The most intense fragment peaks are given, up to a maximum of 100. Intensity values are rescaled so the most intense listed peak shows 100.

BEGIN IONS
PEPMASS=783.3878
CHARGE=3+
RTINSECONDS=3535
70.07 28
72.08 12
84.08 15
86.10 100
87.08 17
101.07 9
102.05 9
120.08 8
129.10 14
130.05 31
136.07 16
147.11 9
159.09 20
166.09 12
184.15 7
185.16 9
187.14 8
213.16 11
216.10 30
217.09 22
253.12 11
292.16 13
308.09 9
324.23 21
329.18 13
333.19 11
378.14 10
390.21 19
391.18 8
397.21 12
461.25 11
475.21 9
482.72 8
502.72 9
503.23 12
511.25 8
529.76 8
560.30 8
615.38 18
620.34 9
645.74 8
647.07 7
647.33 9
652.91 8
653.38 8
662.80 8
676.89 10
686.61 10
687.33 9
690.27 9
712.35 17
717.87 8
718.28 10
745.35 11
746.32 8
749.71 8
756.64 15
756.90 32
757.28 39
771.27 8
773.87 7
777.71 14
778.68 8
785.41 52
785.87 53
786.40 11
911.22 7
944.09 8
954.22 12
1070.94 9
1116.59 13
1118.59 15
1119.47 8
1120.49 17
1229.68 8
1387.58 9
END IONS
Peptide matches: {"KYPIISIEDGLDQNDWAGWK": "strong, 90%"}
Modifications: none
Elemental formula: C108H158N26O33
Monoisotopic mass: 2347.1485 Da
Explained intensity: 34%
Bond coverage: 10 of 19
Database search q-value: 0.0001
From protein: Enolase (eno, G4SXV6)
Position in protein: 278-297
Residues whose order the peaks leave open: K1-Y2, P3-I5, S6-G10, Q13-D15
Ion assignments:
- 70.07: immonium P
- 86.10: immonium L/I
- 101.07: immonium Q
- 102.05: immonium E
- 129.10: y1-H2O
- 136.07: immonium Y
- 147.11: y1
- 159.09: immonium W
- 292.16: b2
- 324.23: int PII
- 333.19: y2
- 390.21: y3
- 461.25: y4
- 502.72: y8 2+
- 615.38: b5
- 647.33: y5
- 653.38: int PIISIE
- 777.71: parent-NH3 3+
- 1116.59: b10
- 1119.47: y9
- 1229.68: b11
- 1387.58: y12-NH3

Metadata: The sample is from Methylotuvimicrobium alcaliphilum 20Z. Experimental condition: material: cells; medium: Pi medium with methane. Digestion protease: trypsin. The measurements were made on 6550 iFunnel Q-TOF LC/MS.